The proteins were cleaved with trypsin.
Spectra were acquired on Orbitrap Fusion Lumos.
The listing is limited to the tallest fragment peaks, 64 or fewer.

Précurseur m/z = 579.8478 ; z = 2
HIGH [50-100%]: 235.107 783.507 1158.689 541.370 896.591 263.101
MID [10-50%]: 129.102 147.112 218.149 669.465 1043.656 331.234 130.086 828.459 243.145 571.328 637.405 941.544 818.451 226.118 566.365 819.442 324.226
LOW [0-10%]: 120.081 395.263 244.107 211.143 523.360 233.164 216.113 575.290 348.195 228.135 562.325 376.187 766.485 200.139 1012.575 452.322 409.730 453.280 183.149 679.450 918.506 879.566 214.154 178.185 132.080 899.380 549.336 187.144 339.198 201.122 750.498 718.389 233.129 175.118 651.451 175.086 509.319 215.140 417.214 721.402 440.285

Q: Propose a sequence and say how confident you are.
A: DFINKPILAK - 0.99

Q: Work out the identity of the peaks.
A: 147.112 y1+, 218.149 y2+, 331.234 y3+, 541.370 y5+, 669.465 y6+, 783.507 y7+, 896.591 y8+, 1043.656 y9+, 263.101 b2+, 376.187 b3+, 828.459 b7+, 941.544 b8+, 1012.575 b9+, 129.102 y1-H2O+, 130.086 y1-NH3+, 200.139 y2-H2O+, 201.122 y2-NH3+, 766.485 y7-NH3+, 879.566 y8-NH3+, 440.285 y8-NH3++, 235.107 a2+, 348.195 a3+, 571.328 parent-NH3++, 1158.689 parent+, 183.149 internal-PI-CO, 211.143 internal-PI, 228.135 internal-IN, 243.145 internal-NK, 324.226 internal-PIL, 395.263 internal-PILA, 452.322 internal-KPIL, 453.280 internal-INKP, 120.081 immonium F

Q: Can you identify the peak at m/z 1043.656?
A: The peak at m/z 1043.656 is the ion y9+, which here means the last 9 residues (FINKPILAK), charge 1+.